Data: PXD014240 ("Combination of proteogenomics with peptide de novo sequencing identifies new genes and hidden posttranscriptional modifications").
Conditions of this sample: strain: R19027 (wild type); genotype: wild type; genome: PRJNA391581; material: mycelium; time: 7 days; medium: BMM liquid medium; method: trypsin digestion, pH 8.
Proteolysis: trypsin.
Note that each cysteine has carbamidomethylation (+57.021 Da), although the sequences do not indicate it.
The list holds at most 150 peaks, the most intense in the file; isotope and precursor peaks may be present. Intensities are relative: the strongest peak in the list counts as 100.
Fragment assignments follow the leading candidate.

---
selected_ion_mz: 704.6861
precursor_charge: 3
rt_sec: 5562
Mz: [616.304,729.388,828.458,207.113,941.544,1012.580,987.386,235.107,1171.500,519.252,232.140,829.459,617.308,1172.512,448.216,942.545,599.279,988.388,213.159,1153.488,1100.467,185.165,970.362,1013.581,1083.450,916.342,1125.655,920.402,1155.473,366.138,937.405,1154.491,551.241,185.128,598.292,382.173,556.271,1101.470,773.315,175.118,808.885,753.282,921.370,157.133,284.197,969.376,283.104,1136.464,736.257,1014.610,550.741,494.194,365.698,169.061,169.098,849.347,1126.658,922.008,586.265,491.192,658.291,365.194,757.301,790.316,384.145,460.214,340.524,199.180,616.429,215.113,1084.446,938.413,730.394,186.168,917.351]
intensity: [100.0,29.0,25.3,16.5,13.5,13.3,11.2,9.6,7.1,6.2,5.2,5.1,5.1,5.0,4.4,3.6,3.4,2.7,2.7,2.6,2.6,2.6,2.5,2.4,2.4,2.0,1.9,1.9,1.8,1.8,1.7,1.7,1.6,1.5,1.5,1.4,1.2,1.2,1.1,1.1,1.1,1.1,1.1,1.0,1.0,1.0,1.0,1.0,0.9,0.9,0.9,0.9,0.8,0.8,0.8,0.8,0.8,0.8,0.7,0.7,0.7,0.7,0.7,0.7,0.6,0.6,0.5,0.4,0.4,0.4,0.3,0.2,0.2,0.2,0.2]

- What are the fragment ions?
  y1 +R 175.118
y2 +G 232.140
y4 +SE 448.216
y5 +A 519.252
y6 +P 616.304
y7 +L 729.388
y7^2 365.194
y8 +V 828.458
y9 +I 941.544
y10 +A 1012.580
y11 +L 1125.655
b2 +AY 235.107
b3 +F 382.173
b8 916.342
b9 +A 987.386
b10 +L 1100.467
b11 +A 1171.500
y2-NH3 215.113
y6-H2O 598.292
y6-NH3 599.279
b9-H2O 969.376
b9-NH3 970.362
b10-NH3 1083.450
b11-H2O 1153.488
a2 207.113
internal AL-CO 157.133
internal PA 169.098
internal AL 185.128
internal IV-CO 185.165
internal IV 213.159
internal AIV 284.197
internal IV-CO M+1 186.168
y6 M+1 617.308
y7 M+1 730.394
y8 M+1 829.459
b8 M+1 917.351
y9 M+1 942.545
b9 M+1 988.388
y10 M+1 1013.581
b10-NH3 M+1 1084.446
b10 M+1 1101.470
y11 M+1 1126.658
b11-H2O M+1 1154.491
b11 M+1 1172.512

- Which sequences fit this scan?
  AYFDSSMNALAIVLPASEGR
Posterior probability: 0.99